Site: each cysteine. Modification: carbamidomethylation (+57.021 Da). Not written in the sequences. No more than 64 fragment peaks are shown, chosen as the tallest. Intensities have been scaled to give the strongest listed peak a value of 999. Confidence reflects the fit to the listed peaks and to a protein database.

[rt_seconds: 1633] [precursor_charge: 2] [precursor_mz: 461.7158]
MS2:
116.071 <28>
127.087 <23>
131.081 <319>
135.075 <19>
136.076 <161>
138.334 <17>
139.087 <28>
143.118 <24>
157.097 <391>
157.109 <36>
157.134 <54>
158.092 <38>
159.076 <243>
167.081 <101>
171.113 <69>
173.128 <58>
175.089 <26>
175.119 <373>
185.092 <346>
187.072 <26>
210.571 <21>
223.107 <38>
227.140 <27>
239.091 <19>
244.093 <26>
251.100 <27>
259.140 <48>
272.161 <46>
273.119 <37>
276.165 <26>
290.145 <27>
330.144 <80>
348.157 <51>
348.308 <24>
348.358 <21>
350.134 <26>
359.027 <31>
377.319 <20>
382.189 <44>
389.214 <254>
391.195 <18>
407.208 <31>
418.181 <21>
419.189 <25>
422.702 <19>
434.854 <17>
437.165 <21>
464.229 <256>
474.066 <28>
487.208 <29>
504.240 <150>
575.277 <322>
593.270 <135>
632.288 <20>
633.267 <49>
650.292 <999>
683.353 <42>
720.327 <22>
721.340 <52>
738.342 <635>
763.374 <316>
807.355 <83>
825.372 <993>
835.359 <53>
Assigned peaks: [(175.119, "y1+"), (290.145, "y2+"), (389.214, "y3+"), (504.240, "y4+"), (575.277, "y5+"), (738.342, "y6+"), (825.372, "y7+"), (185.092, "b2+"), (348.157, "b3+"), (419.189, "b4+"), (157.109, "y1-H2O+"), (158.092, "y1-NH3+"), (273.119, "y2-NH3+"), (720.327, "y6-H2O+"), (807.355, "y7-H2O+"), (167.081, "b2-H2O+"), (330.144, "b3-H2O+"), (157.097, "a2+"), (391.195, "a4+"), (187.072, "int. AD"), (223.107, "int. SY-CO"), (251.100, "int. SY"), (350.134, "int. YAD"), (437.165, "int. SYAD"), (136.076, "immonium Y")]
Ranked matches:
* PSYADVDR: near certain
PTMs: none
Elemental formula: C39H59N11O15
Monoisotopic mass: 921.4192 Da
Error: -2.3 ppm
Matched intensity: 56%
Bonds covered: 7 of 7
From protein: Serine/threonine-protein phosphatase (AXG93_4295s1900, A0A176WBC8)
Location: 2-9
Species: Marchantia polymorpha
Probably mixed in: SAIGEGMTR (2+, m/z 461.23): b2+ 159.076, b3+ 272.161, y2+ 276.165, y3+ 407.208, y4+ 464.229, y5+ 593.270, y6+ 650.292, y7+ 763.374

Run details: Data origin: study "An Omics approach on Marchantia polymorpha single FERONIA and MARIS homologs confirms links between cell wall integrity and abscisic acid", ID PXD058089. Material from Marchantia polymorpha was analysed. Sample conditions: run type: fraction series; material: thallus with rhizoids; pooled conditions: Tak-1, Tak-2, Mpfer-1, Mpmri-1; extract: strong cation exchange fractionation; fraction: SCX fraction 5. Proteins were digested with trypsin. How were the spectra acquired? On Q Exactive Plus, using HCD.